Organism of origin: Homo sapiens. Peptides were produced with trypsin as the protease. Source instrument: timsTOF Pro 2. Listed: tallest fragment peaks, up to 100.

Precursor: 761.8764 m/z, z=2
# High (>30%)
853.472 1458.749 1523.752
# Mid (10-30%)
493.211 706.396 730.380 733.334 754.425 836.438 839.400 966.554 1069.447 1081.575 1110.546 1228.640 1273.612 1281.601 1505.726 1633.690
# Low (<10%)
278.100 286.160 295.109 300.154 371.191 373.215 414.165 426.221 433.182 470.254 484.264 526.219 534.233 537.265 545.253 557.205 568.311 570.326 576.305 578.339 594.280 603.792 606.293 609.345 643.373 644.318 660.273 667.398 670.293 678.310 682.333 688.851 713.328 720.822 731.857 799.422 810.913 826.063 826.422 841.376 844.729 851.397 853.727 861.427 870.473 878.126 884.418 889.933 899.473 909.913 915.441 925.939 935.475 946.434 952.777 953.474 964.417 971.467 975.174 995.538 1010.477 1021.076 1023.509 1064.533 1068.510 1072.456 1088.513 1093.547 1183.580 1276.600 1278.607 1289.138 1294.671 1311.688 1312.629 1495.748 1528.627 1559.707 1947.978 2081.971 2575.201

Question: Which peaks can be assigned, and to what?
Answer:
b2 295.109
b4 557.205
y4 578.339
b5-64 606.293
b5 670.293
y5 706.396
y6-17 836.438
y6 853.472
y7 966.554
y8-17 1064.533
y8 1081.575
y9 1228.640
y10-64 1311.688

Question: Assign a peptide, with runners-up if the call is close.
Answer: FM[Oxidation]FDLFQQFRK, probability 99%

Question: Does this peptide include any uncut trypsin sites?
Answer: Yes; the enzyme missed 1, after R10.